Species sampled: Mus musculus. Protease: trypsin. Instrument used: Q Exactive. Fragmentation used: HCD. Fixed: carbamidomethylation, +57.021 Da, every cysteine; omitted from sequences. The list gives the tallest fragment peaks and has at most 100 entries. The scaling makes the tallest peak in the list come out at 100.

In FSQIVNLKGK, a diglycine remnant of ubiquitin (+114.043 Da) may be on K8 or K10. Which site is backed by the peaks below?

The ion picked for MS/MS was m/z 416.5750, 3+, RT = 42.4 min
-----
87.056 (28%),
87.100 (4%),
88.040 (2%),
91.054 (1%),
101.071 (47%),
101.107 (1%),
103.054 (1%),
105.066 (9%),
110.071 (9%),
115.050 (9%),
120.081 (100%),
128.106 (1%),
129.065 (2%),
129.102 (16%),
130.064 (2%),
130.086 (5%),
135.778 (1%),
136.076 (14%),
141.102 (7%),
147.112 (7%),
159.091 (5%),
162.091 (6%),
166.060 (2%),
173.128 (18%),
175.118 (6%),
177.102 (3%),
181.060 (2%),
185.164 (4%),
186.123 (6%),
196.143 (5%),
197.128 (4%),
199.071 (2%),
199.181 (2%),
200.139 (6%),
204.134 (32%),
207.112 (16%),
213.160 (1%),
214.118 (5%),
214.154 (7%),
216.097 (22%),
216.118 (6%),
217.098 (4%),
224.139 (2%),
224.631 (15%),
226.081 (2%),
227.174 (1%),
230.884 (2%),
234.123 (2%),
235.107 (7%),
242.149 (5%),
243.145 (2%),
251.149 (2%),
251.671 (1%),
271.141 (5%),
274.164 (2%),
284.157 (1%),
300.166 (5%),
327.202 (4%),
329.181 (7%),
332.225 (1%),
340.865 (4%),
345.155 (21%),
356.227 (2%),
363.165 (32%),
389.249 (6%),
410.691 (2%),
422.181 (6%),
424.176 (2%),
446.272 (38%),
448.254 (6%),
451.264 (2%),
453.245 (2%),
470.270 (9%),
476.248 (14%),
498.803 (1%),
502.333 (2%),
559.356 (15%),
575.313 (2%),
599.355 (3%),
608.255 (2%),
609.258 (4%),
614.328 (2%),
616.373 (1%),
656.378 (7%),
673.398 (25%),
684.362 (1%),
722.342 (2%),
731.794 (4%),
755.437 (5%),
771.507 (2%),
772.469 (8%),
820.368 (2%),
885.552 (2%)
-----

It is on K8, making the peptide FSQIVNLK[+114.0429]GK. Modification at K8 explains y(1) at 147.112 and y(2) at 204.134; modification at K10 does not.

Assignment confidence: 99%
Peaks accounted for: 120.081 [imm. F] | 101.071 [imm. Q] | 446.272 [y(3)] | 363.165 [b(3)] | 204.134 [y(2)] | 87.056 [imm. N] | 673.398 [y(5)] | 216.097 [int. SQ] | 345.155 [b(3)-H2O] | 129.102 [y(1)-H2O] | 207.112 [a(2)] | 559.356 [y(4)] | 476.248 [b(4)] | 470.270 [int. NLK[+114.0429]] | 772.469 [y(6)] | 656.378 [y(5)-NH3] | 214.154 [int. QI-CO] | 329.181 [int. SQI] | 147.112 [y(1)] | 235.107 [b(2)] | 448.254 [a(4)] | 186.123 [y(2)-H2O] | 130.086 [y(1)-NH3] | 300.166 [int. K[+114.0429]G] | 242.149 [int. QI] | 214.118 [int. VN] | 755.437 [y(6)-NH3] | 185.164 [int. IV-CO] | 217.098 [b(2)-H2O] | 327.202 [int. IVN] | 885.552 [y(7)] | 356.227 [int. LK[+114.0429]] | 575.313 [b(5)] | 101.107 [imm. K] | 213.160 [int. IV]